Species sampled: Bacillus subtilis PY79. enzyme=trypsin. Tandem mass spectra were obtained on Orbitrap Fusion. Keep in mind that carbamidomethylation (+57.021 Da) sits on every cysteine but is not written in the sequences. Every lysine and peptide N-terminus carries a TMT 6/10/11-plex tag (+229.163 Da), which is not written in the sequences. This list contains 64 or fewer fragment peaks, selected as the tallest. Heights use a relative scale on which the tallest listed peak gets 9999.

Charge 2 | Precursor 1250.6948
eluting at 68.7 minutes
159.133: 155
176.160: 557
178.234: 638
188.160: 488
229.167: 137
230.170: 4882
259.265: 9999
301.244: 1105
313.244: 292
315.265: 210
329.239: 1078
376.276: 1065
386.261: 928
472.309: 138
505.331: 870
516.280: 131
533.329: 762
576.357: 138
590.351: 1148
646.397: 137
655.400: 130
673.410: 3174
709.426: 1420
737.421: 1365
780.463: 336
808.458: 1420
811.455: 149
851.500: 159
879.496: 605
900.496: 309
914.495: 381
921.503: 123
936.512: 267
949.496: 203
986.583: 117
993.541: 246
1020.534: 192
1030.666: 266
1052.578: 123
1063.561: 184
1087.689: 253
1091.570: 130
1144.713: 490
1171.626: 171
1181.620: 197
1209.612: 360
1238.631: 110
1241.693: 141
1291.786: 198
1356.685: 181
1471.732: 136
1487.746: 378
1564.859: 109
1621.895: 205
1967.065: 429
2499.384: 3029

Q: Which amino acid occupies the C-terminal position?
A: K, that is, lysine.

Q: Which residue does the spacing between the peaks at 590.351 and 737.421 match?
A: The residue mass of phenylalanine (F) is 147.068, which matches the gap of 147.070.

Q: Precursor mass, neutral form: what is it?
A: 2499.375 Da, found by subtracting 1.00728 from the m/z and multiplying the difference by 2.

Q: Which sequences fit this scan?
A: VGFGFAAGGSEFGGKPAEK
Estimated probability: 99%

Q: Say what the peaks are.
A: intact tag at 230.17 | a1 at 301.24 | b1 at 329.24 | y1 at 376.28 | b2 at 386.26 | internal GGK at 472.31 | a3 at 505.33 | b3 at 533.33 | y3 at 576.36 | b4 at 590.35 | y4-18 at 655.40 | y4 at 673.41 | a5 at 709.43 | b5 at 737.42 | a6 at 780.46 | b6 at 808.46 | y12^2 at 811.46 | a7 at 851.50 | b7 at 879.50 | b15^2 at 914.50 | b8 at 936.51 | b9 at 993.54 | y5 at 1030.67 | y6 at 1087.69 | y7 at 1144.71 | a11 at 1181.62 | b11 at 1209.61 | precursor-18^2 at 1241.69 | y8 at 1291.79 | b12 at 1356.69 | y12 at 1621.90

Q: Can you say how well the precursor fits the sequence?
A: Compared with the calculated m/z (1250.6938), the error amounts to +0.8 ppm.

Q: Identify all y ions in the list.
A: y1, y3, y4, y5, y6, y7, y8 and y12.

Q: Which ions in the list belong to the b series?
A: b1, b2, b3, b4, b5, b6, b7, b8, b9, b11, b12 and b15.

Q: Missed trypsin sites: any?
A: Zero missed sites.